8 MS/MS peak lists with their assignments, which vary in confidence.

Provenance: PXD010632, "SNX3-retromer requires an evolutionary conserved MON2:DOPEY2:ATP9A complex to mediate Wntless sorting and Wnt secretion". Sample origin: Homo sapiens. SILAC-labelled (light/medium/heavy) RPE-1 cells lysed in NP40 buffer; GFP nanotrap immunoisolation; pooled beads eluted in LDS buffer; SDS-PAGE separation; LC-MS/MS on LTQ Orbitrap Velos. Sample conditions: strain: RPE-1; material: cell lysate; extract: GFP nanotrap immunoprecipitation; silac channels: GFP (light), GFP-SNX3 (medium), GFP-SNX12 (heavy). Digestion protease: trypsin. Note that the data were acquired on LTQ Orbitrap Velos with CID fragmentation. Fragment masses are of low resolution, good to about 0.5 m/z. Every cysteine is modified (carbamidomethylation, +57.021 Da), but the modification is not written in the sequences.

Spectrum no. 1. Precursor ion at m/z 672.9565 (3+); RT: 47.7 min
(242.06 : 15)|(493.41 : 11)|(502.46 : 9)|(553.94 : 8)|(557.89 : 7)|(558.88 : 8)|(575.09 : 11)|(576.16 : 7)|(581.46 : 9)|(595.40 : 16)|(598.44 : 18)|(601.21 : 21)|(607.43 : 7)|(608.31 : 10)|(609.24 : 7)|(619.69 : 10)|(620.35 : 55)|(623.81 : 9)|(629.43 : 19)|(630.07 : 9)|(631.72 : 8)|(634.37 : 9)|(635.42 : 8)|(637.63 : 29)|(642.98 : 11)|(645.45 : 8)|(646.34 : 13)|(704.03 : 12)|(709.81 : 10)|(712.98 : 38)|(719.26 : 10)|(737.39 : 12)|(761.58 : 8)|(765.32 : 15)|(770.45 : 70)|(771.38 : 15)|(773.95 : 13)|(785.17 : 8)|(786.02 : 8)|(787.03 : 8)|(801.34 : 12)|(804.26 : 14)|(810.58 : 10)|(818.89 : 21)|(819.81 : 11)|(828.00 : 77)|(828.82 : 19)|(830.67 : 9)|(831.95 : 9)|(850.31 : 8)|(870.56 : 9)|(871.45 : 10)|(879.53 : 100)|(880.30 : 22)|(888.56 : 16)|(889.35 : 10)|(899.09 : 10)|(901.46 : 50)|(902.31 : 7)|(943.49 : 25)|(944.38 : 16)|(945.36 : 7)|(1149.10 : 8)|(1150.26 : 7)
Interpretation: QSFDDNDSEELEDK[+8.0142]DSK[+8.0142]
Assignment confidence: 99%
Backbone bonds with an ion: 10 of 16
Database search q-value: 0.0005
Precursor neutral mass: 2015.848 Da
Assigned peaks: 242.06 is y2, 493.41 is y4, 598.44 is y10^2+, 608.31 is y5, 712.98 is y12^2+, 719.26 is y6-H2O, 737.39 is y6, 770.45 is y13^2+, 804.26 is b7-H2O, 828.00 is y14^2+, 850.31 is y7, 879.53 is b15-H2O^2+, 888.56 is b15^2+, 901.46 is y15^2+

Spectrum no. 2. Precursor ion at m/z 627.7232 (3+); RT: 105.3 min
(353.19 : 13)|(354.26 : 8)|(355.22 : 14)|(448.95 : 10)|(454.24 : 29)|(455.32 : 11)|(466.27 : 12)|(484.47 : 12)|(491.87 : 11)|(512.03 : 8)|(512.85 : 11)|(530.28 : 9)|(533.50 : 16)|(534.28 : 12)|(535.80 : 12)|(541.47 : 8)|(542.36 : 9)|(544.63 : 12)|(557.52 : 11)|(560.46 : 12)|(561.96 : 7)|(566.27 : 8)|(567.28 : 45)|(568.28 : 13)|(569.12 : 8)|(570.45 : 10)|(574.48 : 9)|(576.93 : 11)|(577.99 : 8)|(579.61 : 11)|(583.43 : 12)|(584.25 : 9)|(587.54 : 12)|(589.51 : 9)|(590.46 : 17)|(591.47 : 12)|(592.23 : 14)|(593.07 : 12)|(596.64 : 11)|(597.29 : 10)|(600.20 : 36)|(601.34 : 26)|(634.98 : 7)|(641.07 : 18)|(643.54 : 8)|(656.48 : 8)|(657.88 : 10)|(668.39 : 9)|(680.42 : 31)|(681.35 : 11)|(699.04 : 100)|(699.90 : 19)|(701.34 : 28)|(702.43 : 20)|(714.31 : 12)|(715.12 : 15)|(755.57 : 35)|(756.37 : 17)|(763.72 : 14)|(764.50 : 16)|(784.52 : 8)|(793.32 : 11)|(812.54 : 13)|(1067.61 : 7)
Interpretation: K[+8.0142]K[+8.0142]VWINTSDIILVGLR[+10.0083]
Assignment confidence: 80%
Precursor neutral mass: 1880.148 Da
Assigned peaks: 355.22 is y3, 454.24 is y4, 455.32 is y4 M+1, 541.47 is b4-NH3, 567.28 is y5, 568.28 is y5 M+1, 657.88 is b11^2+, 680.42 is y6, 681.35 is y6 M+1, 714.31 is b12^2+, 755.57 is y13^2+, 793.32 is y7

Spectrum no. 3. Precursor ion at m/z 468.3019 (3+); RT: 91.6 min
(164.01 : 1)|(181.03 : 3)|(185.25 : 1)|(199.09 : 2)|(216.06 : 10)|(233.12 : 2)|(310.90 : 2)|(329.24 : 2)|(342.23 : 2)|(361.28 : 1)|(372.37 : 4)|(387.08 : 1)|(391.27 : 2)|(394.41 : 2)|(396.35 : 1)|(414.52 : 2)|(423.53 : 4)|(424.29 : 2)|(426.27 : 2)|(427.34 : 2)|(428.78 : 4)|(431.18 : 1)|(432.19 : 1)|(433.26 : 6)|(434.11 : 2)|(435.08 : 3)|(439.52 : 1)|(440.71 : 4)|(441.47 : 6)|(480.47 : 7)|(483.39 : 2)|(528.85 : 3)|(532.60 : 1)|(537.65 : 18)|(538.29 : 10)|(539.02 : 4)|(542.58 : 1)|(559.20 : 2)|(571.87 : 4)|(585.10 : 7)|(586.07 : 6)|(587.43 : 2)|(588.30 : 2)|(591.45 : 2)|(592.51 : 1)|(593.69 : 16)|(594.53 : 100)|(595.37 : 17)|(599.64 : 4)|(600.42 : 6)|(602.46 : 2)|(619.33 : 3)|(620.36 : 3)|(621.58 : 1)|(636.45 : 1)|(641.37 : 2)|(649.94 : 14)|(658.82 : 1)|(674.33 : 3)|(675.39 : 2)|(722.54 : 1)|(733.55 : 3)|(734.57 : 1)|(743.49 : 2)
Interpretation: SQLDIIIHSLK[+4.0251]K[+4.0251]
Assignment confidence: 99%
Backbone bonds with an ion: 4 of 11
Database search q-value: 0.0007
Precursor neutral mass: 1401.884 Da
Assigned peaks: 216.06 is b2, 480.47 is y8^2+, 537.65 is y9^2+, 594.53 is y10^2+, 733.55 is y6, 734.57 is y6 M+1

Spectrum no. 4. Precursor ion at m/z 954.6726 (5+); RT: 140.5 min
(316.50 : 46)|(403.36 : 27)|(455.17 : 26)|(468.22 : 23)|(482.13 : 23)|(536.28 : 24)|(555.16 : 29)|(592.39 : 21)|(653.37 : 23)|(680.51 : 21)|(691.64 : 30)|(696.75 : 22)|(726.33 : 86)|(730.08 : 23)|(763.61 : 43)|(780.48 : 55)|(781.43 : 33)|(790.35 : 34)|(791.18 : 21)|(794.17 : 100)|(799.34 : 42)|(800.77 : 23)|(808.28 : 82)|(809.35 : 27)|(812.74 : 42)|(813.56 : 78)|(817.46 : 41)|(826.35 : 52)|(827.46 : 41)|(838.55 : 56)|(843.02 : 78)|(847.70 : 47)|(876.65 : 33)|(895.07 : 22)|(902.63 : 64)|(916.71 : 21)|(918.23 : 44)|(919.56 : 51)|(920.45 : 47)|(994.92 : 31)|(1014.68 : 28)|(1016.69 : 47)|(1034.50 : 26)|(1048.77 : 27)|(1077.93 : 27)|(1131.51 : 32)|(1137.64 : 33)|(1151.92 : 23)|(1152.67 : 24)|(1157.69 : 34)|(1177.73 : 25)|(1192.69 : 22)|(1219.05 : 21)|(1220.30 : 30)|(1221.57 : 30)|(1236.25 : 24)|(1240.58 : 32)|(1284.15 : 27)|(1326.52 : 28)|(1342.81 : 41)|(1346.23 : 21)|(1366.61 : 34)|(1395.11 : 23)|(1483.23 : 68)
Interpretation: LIPSLRTYAEPLTAAM[+15.9949]VEFYTMSQERFTQDTQPHYIYSPR picked at isotope +2
Assignment confidence: 25%
Could also be: LIPSLRTYAEPLTAAMVEFYTM[+15.9949]SQERFTQDTQPHYIYSPR picked at isotope +2 15%
The fragments leave the site open.
Precursor neutral mass: 4768.327 Da (M+2 peak)
Assigned peaks (first sequence): 468.22 is y7^2+, 680.51 is b6, 1131.51 is b29^3+, 1192.69 is b21^2+ or y19^2+

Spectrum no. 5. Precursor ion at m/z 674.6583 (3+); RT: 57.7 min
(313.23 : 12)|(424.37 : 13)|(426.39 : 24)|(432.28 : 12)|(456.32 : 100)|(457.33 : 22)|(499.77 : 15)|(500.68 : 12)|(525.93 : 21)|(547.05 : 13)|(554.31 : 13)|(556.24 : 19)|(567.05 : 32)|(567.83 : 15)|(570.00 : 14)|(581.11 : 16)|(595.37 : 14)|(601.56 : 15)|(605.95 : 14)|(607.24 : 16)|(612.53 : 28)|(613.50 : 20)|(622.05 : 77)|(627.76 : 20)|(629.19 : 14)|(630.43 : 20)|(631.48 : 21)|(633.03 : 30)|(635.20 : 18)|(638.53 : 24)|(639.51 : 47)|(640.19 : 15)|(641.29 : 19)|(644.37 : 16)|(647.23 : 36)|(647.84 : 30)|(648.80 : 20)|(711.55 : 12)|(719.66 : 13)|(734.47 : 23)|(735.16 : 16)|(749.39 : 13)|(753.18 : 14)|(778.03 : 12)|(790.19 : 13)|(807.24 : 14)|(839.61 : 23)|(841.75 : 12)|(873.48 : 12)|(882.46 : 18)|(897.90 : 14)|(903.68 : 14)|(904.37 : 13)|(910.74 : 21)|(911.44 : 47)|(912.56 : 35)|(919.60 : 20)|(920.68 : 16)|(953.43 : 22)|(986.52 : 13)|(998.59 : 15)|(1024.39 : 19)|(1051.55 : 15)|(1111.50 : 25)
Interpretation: GK[+8.0142]EDEGEEAASPM[+15.9949]LQIQR[+10.0083]
Assignment confidence: 99%
Backbone bonds with an ion: 9 of 17
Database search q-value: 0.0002
Precursor neutral mass: 2020.953 Da
Assigned peaks: 313.23 is y2, 426.39 is y3, 456.32 is y7^2+, 554.31 is y4, 556.24 is b11^2+, 567.05 is b5, 607.24 is b6-NH3, 882.46 is b8, 911.44 is y7, 912.56 is y7 M+1, 919.60 is b17^2+, 953.43 is b9, 998.59 is y8, 1024.39 is b10, 1111.50 is b11

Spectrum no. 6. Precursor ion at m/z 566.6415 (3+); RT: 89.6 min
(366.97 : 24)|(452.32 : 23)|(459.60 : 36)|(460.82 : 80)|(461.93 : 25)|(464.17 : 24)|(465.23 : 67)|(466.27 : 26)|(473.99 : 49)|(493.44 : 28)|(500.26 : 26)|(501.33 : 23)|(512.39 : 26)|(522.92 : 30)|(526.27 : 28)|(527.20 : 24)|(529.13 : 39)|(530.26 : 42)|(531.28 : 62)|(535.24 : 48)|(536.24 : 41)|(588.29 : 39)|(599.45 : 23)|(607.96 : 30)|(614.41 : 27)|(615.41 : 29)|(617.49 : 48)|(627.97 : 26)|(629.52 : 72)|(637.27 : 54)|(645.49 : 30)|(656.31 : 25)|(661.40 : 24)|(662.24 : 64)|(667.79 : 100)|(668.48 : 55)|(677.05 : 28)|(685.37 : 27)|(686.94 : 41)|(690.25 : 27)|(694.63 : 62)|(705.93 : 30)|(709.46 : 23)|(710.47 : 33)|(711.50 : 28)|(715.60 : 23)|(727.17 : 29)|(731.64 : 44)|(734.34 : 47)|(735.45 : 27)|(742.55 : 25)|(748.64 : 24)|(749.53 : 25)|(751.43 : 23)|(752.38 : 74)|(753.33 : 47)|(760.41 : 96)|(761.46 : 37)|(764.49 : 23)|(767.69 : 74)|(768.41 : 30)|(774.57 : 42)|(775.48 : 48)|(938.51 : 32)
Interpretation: GPIK[+4.0251]FNVWDTAGQEK[+4.0251]
Assignment confidence: 99%
Backbone bonds with an ion: 7 of 14
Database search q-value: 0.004
Precursor neutral mass: 1696.903 Da
Assigned peaks: 465.23 is y4, 466.27 is y4 M+1, 473.99 is b8^2+, 531.28 is b9^2+, 536.24 is y5, 617.49 is b11^2+, 637.27 is y6, 661.40 is b6, 752.38 is y7, 760.41 is b7, 761.46 is b7 M+1, 774.57 is b14^2+, 938.51 is y8

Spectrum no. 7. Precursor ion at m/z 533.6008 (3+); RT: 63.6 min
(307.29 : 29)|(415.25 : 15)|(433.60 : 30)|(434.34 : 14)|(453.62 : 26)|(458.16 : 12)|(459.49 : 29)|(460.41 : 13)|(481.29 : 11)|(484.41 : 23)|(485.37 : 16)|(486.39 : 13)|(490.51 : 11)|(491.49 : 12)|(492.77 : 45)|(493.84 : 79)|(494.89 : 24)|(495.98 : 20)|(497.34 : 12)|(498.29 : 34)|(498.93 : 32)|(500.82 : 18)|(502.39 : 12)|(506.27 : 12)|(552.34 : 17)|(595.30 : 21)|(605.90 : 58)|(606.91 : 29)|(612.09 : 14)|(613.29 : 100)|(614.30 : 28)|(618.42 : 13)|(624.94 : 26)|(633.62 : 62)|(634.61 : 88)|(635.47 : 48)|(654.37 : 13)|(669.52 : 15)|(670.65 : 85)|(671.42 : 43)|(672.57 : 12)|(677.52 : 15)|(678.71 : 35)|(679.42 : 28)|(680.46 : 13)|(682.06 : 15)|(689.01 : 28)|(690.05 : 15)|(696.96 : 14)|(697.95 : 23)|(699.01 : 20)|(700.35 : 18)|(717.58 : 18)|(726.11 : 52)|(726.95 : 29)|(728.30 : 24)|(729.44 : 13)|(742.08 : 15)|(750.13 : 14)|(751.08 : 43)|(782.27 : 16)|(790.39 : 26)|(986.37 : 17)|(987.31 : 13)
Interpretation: FGQYNK[+4.0251]EDPTSFR[+6.0201]
Assignment confidence: 99%
Backbone bonds with an ion: 7 of 12
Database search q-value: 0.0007
Precursor neutral mass: 1597.781 Da
Assigned peaks: 415.25 is y3, 493.84 is b8^2+, 552.34 is y9^2+, 595.30 is y5-H2O, 613.29 is y5, 614.30 is y5 M+1, 633.62 is y10^2+, 697.95 is y11^2+, 726.11 is y12^2+, 728.30 is y6, 729.44 is y6 M+1, 986.37 is b8, 987.31 is b8 M+1

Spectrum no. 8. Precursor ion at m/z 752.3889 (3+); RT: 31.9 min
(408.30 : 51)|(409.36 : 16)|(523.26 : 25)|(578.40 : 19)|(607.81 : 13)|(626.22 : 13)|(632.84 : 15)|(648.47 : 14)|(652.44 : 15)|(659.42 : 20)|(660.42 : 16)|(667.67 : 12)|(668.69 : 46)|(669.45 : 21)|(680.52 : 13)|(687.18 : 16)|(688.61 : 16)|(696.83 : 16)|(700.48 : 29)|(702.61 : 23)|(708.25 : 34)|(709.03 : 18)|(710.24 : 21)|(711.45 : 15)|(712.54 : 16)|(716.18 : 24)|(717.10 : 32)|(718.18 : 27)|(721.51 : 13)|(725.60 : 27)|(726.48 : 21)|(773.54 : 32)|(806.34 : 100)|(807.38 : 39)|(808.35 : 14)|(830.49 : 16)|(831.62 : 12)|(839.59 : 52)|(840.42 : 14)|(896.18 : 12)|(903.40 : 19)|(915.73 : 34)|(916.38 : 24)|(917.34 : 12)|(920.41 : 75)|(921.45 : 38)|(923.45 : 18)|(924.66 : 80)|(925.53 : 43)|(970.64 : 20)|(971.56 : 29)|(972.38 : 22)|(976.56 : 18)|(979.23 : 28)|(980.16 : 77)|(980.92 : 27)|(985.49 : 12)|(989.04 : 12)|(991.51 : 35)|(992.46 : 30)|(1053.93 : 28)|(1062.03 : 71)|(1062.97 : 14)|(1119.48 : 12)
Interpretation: K[+4.0251]FQGIK[+4.0251]HECQANGPEDLNR[+6.0201]
Assignment confidence: 99%
Backbone bonds with an ion: 12 of 18
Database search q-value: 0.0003
Precursor neutral mass: 2254.145 Da
Assigned peaks: 408.30 is y3, 409.36 is y3 M+1, 523.26 is y4, 578.40 is b5, 632.84 is b10^2+, 652.44 is y5, 659.42 is b11-H2O^2+ or y17^3+, 668.69 is b11^2+, 725.60 is b12^2+, 773.54 is y13^2+, 806.34 is y7, 807.38 is y7 M+1, 830.49 is b7-NH3 or y14-H2O^2+, 839.59 is y14^2+, 896.18 is y15^2+, 903.40 is y8-NH3, 920.41 is y8, 921.45 is y8 M+1, 924.66 is y16^2+ or b16^2+, 976.56 is b8, 991.51 is y9, 1062.03 is y18^2+, 1119.48 is y10